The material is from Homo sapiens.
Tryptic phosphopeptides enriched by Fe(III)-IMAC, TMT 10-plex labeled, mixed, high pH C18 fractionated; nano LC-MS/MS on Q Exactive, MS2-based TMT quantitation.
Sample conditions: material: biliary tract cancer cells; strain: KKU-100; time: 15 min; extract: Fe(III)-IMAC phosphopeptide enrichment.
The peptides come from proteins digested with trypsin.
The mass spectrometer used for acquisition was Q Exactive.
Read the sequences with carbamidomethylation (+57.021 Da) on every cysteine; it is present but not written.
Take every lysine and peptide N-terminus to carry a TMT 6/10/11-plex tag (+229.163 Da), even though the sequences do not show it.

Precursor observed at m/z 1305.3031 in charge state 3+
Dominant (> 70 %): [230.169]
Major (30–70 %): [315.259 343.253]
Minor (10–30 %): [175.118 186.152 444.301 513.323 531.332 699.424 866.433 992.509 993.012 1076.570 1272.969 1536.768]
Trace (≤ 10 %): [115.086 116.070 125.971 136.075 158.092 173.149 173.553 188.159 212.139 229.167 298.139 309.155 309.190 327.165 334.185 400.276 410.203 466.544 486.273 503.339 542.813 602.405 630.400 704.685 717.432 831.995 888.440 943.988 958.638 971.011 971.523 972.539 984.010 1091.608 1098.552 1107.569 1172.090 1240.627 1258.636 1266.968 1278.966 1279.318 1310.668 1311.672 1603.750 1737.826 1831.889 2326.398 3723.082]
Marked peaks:
- y1+ +R, 175.118
- y7+, 866.433
- y9+ +PI, 1076.570
- y11+ +AY, 1310.668
- y13+ +PE, 1536.768
- y16++ +PPR, 943.988
- y17++ +P, 992.509
- b1+ +I, 343.253
- b2+ +T, 444.301
- b3+ +S, 531.332
- b4+ +V, 630.400
- b5+ +S, 717.432
- y1-NH3+, 158.092
- y19-NH3++, 1098.552
- b3-H2O+, 513.323
- b5-H2O+, 699.424
- a1+, 315.259
- a3+, 503.339
- a4+, 602.405
- internal PEA, 298.139
- internal QTP-H2O, 309.155
- internal QTP, 327.165
- imm. Y, 136.075
- cleaved tag, 230.169
- y17++ 13C, 993.012
- y11+ 13C, 1311.672
Top hit: ITSVST(+79.97)GNLCTEEQTPPPRPEAYPIPTQTYTR
Probability: 80%
Alternative assignments: ITSVS(+79.97)TGNLCTEEQTPPPRPEAYPIPTQTYTR (confidence 5%)
These differ only in where the modification sits.